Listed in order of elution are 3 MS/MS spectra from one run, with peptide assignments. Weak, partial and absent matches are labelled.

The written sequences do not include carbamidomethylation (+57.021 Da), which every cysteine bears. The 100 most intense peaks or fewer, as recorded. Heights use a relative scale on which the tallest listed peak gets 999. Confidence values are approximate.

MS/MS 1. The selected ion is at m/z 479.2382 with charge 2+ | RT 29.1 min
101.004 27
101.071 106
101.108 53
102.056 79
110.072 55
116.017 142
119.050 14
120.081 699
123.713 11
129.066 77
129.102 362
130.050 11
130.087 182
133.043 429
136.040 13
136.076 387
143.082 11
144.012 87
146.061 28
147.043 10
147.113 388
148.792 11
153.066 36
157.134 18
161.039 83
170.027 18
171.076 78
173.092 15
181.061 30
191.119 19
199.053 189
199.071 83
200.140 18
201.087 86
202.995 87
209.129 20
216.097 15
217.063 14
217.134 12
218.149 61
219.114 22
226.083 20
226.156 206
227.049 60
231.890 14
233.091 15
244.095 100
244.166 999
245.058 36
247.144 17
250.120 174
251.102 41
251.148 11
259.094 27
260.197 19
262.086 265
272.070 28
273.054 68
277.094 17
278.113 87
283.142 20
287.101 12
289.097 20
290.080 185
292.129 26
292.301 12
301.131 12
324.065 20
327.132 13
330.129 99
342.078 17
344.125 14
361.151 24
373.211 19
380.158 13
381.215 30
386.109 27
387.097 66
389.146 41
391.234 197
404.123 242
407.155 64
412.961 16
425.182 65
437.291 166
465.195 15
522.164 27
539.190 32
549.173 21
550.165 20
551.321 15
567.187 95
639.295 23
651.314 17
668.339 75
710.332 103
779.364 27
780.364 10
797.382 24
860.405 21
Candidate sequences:
1) GADYYQIK, toss-up
Peak identities: 147.113 -> y1; 260.197 -> y2; 551.321 -> y4; 129.066 -> b2; 244.095 -> b3; 407.155 -> b4; 129.102 -> y1-H2O; 130.087 -> y1-NH3; 226.083 -> b3-H2O; 389.146 -> b4-H2O; 101.071 -> a2; 216.097 -> a3; 101.108 -> imm. K; 136.076 -> imm. Y
Further peaks fit a co-eluting peptide: CENYFPK, charge 2, m/z 479.21; its peaks: 244.166 -> y2; 290.080 -> b2; 391.234 -> y3; 404.123 -> b3; 567.187 -> b4; 668.339 -> y5; 797.382 -> y6

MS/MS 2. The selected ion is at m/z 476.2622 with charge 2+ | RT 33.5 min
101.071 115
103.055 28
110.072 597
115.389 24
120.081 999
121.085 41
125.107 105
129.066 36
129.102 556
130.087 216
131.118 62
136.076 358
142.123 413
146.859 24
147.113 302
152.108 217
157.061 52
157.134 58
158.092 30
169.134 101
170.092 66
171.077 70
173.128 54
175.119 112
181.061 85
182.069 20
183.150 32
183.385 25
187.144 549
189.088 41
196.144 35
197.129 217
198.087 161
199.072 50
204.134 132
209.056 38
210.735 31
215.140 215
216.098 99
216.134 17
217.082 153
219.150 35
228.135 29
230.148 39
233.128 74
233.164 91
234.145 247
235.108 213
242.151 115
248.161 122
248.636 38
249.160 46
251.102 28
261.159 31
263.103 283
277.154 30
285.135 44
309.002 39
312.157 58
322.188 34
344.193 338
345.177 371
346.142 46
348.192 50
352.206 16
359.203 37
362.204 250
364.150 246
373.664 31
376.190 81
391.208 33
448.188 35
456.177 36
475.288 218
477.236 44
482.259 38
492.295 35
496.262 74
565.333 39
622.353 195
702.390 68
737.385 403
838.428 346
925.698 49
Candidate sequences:
1) LTDFIQSK, very likely
Formula: C43H70N10O14 | Error: +2.7 ppm | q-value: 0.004 | Source protein: DUF1015 domain-containing protein (TPE_1961, S5ZVT9)
Peak identities: 147.113 -> y1; 234.145 -> y2; 362.204 -> y3; 622.353 -> y5; 737.385 -> y6; 838.428 -> y7; 215.140 -> b2; 129.102 -> y1-H2O; 130.087 -> y1-NH3; 216.134 -> y2-H2O; 344.193 -> y3-H2O; 345.177 -> y3-NH3; 197.129 -> b2-H2O; 312.157 -> b3-H2O; 187.144 -> a2; 189.088 -> internal-TD-CO; 198.087 -> internal-QS-H2O; 199.072 -> internal-TD-H2O; 216.098 -> internal-QS; 217.082 -> internal-TD; 233.164 -> internal-FI-CO; 235.108 -> internal-DF-CO; 242.151 -> internal-IQ; 261.159 -> internal-FI; 263.103 -> internal-DF; 346.142 -> internal-TDF-H2O; 364.150 -> internal-TDF; 376.190 -> internal-DFI; 477.236 -> internal-TDFI; 101.071 -> imm. Q; 120.081 -> imm. F; 121.085 -> imm. F 13C

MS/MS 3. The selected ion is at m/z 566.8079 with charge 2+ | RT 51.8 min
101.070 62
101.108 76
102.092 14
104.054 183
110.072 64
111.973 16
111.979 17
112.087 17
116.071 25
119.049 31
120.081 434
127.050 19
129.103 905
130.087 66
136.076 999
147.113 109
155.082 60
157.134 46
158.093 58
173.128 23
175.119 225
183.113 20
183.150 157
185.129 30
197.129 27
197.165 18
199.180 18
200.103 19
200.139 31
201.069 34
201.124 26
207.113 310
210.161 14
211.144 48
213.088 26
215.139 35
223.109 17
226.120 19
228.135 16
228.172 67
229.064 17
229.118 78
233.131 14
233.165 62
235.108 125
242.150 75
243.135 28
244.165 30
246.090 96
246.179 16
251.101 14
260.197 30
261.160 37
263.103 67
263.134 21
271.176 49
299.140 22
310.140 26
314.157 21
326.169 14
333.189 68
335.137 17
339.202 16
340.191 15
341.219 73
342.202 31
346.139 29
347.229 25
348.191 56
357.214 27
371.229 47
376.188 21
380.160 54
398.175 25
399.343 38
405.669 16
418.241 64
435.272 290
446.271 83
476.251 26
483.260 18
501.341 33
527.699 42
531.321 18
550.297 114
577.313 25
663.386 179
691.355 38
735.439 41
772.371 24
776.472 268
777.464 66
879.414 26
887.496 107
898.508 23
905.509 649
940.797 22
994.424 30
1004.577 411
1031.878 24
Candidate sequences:
1) AYYSFLQIK, toss-up
Peak identities: 147.113 -> y1; 260.197 -> y2; 501.341 -> y4; 735.439 -> y6; 898.508 -> y7; 235.108 -> b2; 398.175 -> b3; 129.103 -> y1-H2O; 130.087 -> y1-NH3; 371.229 -> y3-NH3; 380.160 -> b3-H2O; 207.113 -> a2; 348.191 -> internal-SFL; 476.251 -> internal-SFLQ; 101.070 -> imm. Q; 101.108 -> imm. K; 120.081 -> imm. F; 136.076 -> imm. Y
Further peaks fit a co-eluting peptide: KVEIIDFLR, charge 2, m/z 566.84; its peaks: 175.119 -> y1; 228.172 -> b2; 357.214 -> b3; 435.272 -> y3; 550.297 -> y4; 663.386 -> y5; 776.472 -> y6; 905.509 -> y7; 1004.577 -> y8

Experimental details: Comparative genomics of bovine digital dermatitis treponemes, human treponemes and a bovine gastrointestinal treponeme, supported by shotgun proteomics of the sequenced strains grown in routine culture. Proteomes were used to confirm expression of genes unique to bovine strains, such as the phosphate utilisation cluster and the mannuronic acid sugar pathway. The sample: organism: Treponema pedis; material: cell pellet. Cleaved with trypsin. Spectra from Q Exactive.